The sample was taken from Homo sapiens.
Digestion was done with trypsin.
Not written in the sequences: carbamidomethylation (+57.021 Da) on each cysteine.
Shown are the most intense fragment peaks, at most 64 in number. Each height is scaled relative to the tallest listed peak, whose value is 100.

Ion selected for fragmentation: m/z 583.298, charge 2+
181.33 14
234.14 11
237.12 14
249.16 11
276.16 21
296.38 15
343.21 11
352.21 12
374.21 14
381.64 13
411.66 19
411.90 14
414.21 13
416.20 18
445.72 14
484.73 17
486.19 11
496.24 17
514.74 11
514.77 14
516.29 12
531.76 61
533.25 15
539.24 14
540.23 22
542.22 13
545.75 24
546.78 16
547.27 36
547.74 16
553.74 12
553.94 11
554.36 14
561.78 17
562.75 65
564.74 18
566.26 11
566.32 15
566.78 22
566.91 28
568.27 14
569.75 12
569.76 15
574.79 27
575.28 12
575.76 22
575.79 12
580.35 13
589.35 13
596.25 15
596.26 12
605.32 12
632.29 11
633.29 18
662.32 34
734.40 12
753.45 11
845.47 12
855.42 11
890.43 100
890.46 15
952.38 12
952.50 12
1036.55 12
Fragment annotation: no assignments
Ranked matches: none found
Measured neutral mass: 1164.581 Da